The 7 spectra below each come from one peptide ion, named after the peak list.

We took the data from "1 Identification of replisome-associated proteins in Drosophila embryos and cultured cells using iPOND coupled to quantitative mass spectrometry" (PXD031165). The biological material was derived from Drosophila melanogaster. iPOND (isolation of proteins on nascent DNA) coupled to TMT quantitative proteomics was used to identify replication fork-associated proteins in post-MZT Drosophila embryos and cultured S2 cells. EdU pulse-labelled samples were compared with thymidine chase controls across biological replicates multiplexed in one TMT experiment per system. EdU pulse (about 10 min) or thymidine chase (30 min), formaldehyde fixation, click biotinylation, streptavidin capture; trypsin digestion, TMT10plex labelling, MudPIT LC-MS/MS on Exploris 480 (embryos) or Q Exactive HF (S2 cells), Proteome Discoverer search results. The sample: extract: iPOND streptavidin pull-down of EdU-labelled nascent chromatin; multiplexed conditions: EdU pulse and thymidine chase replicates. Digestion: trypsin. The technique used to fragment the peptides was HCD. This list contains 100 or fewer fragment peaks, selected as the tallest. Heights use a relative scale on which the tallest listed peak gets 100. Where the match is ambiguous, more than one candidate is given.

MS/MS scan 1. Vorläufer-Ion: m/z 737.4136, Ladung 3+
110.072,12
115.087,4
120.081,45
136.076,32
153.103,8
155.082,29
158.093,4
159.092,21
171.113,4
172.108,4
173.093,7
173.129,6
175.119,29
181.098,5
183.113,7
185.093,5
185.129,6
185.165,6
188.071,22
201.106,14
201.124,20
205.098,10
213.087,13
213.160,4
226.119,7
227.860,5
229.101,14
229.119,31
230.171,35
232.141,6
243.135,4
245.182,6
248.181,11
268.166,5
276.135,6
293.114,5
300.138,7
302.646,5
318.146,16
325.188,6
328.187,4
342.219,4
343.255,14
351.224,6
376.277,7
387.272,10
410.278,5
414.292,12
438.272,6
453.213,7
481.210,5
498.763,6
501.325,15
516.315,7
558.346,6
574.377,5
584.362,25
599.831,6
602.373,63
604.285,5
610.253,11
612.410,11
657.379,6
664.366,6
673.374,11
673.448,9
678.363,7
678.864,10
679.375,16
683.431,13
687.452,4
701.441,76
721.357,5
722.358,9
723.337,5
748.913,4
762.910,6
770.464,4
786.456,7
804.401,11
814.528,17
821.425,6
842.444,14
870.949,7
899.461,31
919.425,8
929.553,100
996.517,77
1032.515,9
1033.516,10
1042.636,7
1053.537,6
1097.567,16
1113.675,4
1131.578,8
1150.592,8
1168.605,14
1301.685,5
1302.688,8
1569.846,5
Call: (tmt)-LASTVIDLATPGYYEIVR - 0.99
Protein: Threonylcarbamoyl-AMP synthase (Tcs1, Q8SYJ9)
Fragment assignments:
- b7, 929.553
- y8, 996.517
- b5, 701.441
- b4, 602.373
- cleaved tag, 230.171
- immonium Y, 136.076
- y7, 899.461
- int. ID, 229.119
- int. PG, 155.082
- y1, 175.119
- b4-H2O, 584.362
- int. TV, 201.124
- b6, 814.528
- int. PGY, 318.146
- y9, 1097.567
- y5, 679.375
- b3, 501.325
- y10, 1168.605
- b1, 343.255
- y6, 842.444
- b5-H2O, 683.431
- b2, 414.292
- int. PGYYE, 610.253
- y3, 387.272
- a5, 673.448
- y10-H2O, 1150.592
- b8, 1042.636
- y4, 516.315
- int. TV-H2O, 183.113
- int. AT, 173.093
- int. VI-CO, 185.165
- int. LA, 185.129
- y8²⁺, 498.763
- int. TV-CO, 173.129
- int. PGYYEI, 723.337
- int. YE, 293.114
- int. PGYY, 481.210
- a4, 574.377
- int. EI, 243.135
- int. VI, 213.160
- b9, 1113.675
- int. VID, 328.187
- y1-NH3, 158.093

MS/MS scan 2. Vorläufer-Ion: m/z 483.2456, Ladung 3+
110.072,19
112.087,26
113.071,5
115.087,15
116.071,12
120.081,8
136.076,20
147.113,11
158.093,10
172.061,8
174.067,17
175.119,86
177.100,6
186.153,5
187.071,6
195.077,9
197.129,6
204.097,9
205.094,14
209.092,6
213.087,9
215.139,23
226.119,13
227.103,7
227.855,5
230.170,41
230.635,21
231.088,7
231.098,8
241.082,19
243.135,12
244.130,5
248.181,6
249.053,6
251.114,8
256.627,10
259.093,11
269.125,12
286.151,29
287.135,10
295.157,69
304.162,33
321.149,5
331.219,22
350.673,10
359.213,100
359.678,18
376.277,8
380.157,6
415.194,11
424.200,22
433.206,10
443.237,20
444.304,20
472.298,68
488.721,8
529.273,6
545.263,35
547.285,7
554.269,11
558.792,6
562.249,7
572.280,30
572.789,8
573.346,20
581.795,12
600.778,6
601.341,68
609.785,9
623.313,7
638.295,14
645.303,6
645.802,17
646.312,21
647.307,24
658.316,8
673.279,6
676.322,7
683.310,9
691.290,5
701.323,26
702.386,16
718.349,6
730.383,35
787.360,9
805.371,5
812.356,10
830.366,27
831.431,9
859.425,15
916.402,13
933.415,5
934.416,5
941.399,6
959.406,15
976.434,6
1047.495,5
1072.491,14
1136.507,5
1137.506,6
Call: (tmt)-ELEEEERER - 0.99
Protein: Transcription initiation factor TFIID subunit 11 (Taf11, P49906)
Fragment assignments:
- b1, 359.213
- y1, 175.119
- y4²⁺, 295.157
- b2, 472.298
- b3, 601.341
- cleaved tag, 230.170
- y8²⁺, 545.263
- b4, 730.383
- y2, 304.162
- y4-NH3, 572.280
- y2-H2O, 286.151
- y6-NH3, 830.366
- immonium R-NH3, 112.087
- y5-NH3, 701.323
- int. LE-CO, 215.139
- a1, 331.219
- y6²⁺, 424.200
- y3²⁺, 230.635
- a2, 444.304
- y3-NH3, 443.237
- a3, 573.346
- int. EE-H2O, 241.082
- y5²⁺, 359.678
- a4, 702.386
- y7-NH3, 959.406
- b5, 859.425
- y8-NH3, 1072.491
- int. LE, 243.135
- y6-H2O²⁺, 415.194
- int. EE, 259.093
- y2-NH3, 287.135
- y5-H2O²⁺, 350.673
- y1-NH3, 158.093
- a5, 831.431
- y7²⁺, 488.721
- int. EE-CO, 231.098
- b7²⁺, 572.789
- y5, 718.349
- y7, 976.434

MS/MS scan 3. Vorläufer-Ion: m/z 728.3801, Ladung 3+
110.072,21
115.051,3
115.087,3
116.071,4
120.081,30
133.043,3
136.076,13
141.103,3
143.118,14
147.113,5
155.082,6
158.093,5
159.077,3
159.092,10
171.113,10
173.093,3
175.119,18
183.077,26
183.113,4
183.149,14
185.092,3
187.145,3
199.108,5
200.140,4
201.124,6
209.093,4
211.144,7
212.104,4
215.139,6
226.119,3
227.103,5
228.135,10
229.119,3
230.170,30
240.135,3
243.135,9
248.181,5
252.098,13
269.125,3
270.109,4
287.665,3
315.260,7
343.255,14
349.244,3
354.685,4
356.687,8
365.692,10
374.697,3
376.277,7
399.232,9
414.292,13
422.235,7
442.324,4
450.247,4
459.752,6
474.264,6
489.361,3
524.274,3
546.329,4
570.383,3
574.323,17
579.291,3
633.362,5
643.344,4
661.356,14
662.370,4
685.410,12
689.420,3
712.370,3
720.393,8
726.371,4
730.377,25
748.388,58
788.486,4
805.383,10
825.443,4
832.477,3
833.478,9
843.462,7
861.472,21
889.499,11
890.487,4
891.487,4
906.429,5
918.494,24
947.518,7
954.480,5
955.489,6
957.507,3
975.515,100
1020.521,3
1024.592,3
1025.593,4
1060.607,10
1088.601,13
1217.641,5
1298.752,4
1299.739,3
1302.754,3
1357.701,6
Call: (tmt)-FM(ox)TTVEPLLTPEEFQR - 0.90
Fragment assignments:
- cleaved tag, 230.170
- immonium F, 120.081
- y1, 175.119
- y6, 805.383
- y1-NH3, 158.093
- b6, 954.480
- y7, 906.429
- b4, 726.371
- b5, 825.443
- b4-CH4SO, 662.370
- y3, 450.247
- b6-CH4SO, 890.487
- y4, 579.291
- a1, 349.244
- b2, 524.274

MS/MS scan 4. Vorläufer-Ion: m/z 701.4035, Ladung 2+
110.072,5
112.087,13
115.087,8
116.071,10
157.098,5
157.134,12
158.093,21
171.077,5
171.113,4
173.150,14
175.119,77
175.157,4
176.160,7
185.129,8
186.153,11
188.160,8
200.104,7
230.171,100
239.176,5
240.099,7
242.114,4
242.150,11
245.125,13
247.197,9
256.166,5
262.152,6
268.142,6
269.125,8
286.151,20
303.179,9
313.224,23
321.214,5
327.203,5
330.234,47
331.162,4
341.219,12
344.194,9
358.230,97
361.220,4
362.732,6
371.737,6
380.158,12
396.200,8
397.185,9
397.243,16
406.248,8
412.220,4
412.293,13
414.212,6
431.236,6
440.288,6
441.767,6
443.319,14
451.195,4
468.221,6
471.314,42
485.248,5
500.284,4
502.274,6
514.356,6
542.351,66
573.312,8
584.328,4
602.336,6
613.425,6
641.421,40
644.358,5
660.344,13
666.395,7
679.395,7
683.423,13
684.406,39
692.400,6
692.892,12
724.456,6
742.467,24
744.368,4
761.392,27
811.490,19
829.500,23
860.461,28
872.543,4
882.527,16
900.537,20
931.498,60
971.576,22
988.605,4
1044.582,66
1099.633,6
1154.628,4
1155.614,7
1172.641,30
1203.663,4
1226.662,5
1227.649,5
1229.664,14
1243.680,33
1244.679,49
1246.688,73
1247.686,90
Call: (tmt)-QLAVTSAAQQR - 0.99
Protein: Splicing factor 3A subunit 1 (Sf3a1, Q9VEP9)
Fragment assignments:
- cleaved tag, 230.171
- b1, 358.230
- y1, 175.119
- y10, 1044.582
- b3, 542.351
- y9, 931.498
- a1, 330.234
- b2, 471.314
- b4, 641.421
- y8, 860.461
- y7, 761.392
- b5, 742.467
- b6, 829.500
- b8, 971.576
- y1-NH3, 158.093
- y2-NH3, 286.151
- b7, 900.537
- b6-H2O, 811.490
- b7-H2O, 882.527
- a2, 443.319
- y6, 660.344
- immonium R-NH3, 112.087
- precursor-NH3²⁺, 692.892
- int. LA-CO, 157.134
- y2, 303.179
- int. LA, 185.129
- y5, 573.312
- int. AQ, 200.104
- b9, 1099.633
- precursor-H2O²⁺, 692.400
- y3, 431.236
- y4, 502.274
- a3, 514.356
- a4, 613.425
- b5-H2O, 724.456
- y3-NH3, 414.212
- y4-NH3, 485.248
- int. TSAA, 331.162
- a7, 872.543
- y7-NH3, 744.368
- int. AV, 171.113

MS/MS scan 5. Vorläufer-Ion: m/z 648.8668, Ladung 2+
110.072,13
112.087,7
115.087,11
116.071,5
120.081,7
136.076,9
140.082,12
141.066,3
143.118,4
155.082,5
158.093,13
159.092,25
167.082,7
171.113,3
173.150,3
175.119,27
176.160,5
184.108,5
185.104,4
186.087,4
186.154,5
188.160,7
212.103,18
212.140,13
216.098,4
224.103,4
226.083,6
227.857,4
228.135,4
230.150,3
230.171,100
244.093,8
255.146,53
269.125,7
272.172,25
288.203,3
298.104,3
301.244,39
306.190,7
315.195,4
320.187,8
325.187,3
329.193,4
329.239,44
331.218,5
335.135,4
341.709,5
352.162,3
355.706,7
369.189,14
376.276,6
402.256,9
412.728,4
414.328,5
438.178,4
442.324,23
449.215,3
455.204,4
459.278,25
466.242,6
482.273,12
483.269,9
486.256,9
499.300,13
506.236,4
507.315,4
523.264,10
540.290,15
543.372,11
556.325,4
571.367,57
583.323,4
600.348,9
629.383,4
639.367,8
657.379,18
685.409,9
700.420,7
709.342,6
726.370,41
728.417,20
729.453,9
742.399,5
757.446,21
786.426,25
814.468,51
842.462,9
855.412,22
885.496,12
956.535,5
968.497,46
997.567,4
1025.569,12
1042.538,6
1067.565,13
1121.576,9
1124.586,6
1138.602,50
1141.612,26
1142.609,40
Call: (tmt)-VIEWGPNPR - 0.99
Protein: DNA topoisomerase 3-alpha (Top3alpha, Q9NG98)
Fragment assignments:
- cleaved tag, 230.171
- b3, 571.367
- y2-NH3, 255.146
- b5, 814.468
- y8, 968.497
- b1, 329.239
- y6, 726.370
- a1, 301.244
- y1, 175.119
- y2, 272.172
- immonium W, 159.092
- b2, 442.324
- y7, 855.412
- b4, 757.446
- int. PN, 212.103
- y5, 540.290
- y3-NH3, 369.189
- y1-NH3, 158.093
- b7, 1025.569
- a3, 543.372
- y5-NH3, 523.264
- a4, 729.453
- y4, 483.269
- immonium R-NH3, 112.087
- int. GPN, 269.125
- y6-NH3, 709.342
- y4-NH3, 466.242
- int. PN-CO, 184.108
- a2, 414.328
- int. GP, 155.082
- a7, 997.567
- int. WGPN, 455.204

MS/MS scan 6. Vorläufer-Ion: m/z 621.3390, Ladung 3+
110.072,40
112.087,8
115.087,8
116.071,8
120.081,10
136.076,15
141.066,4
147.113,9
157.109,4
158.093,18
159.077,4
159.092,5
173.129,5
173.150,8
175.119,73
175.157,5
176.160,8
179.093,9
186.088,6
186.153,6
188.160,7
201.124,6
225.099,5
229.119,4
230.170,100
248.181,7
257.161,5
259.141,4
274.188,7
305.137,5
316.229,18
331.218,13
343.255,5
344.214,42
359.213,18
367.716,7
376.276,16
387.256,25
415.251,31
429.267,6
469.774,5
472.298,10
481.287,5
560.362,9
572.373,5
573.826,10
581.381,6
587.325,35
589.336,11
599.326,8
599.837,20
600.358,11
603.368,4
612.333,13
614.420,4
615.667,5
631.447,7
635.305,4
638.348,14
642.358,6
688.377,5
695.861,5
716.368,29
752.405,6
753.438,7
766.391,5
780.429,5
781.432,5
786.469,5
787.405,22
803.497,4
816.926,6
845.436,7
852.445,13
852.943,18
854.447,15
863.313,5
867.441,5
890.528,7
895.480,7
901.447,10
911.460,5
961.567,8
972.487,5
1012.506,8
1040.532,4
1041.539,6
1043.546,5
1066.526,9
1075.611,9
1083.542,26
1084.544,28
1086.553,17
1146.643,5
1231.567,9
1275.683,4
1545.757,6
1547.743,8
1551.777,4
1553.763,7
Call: (tmt)-ELDEANASGDK(tmt)VR - 0.99
Protein: Acetyl-CoA carboxylase, isoform A (Acc, A1Z784)
Fragment assignments:
- cleaved tag, 230.170
- y1, 175.119
- b3, 587.325
- b4, 716.368
- b5, 787.405
- y3²⁺, 316.229
- b1, 359.213
- y1-NH3, 158.093
- y10²⁺, 638.348
- a1, 331.218
- b6, 901.447
- b2, 472.298
- y9²⁺, 573.826
- b10, 1231.567
- y8, 1075.611
- immonium R-NH3, 112.087
- y7, 961.567
- y6, 890.528
- y3, 631.447
- y2, 274.188
- y12²⁺, 752.405
- y9, 1146.643
- a4, 688.377
- precursor-NH3³⁺, 615.667
- y5-NH3, 786.469
- y2-NH3, 257.161
- y7²⁺, 481.287
- b7, 972.487
- y11²⁺, 695.861
- y5, 803.497
- y10, 1275.683
- y1-H2O, 157.109
- y3-NH3, 614.420

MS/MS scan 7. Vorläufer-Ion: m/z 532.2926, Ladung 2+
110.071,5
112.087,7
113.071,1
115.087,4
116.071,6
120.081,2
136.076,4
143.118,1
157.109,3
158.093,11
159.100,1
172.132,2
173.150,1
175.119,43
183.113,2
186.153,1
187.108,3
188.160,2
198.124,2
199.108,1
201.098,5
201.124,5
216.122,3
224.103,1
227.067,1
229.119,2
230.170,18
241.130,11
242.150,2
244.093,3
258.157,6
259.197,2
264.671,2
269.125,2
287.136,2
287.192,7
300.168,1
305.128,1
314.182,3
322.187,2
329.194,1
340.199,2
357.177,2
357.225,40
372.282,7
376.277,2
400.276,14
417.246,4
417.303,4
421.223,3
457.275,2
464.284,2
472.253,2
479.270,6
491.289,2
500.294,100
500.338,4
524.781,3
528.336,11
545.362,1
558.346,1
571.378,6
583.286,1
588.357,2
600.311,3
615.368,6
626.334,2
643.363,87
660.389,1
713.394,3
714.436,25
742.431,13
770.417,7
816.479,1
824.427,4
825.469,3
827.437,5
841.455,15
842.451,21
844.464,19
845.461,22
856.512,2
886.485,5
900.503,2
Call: (tmt)-GLQDVM(ox)R - 0.95
Protein: Chaperonin containing TCP1 subunit 6 (CCT6, Q9VXQ5)
Fragment assignments:
- precursor-CH4SO²⁺, 500.294
- b4, 643.363
- y1, 175.119
- y3-CH4SO, 357.225
- a5, 714.436
- cleaved tag, 230.170
- b2, 400.276
- b5, 742.431
- b3, 528.336
- y1-NH3, 158.093
- b1, 287.192
- immonium R-NH3, 112.087
- a2, 372.282
- a4, 615.368
- y2-CH4SO, 258.157
- a3, 500.338
- b6-CH4SO, 825.469
- y6-CH4SO, 713.394
- y1-H2O, 157.109
- y3, 421.223
- y5-CH4SO, 600.311
- y4-CH4SO, 472.253
- b4-NH3, 626.334
- a1, 259.197
- int. LQD, 357.177
- y2-NH3, 305.128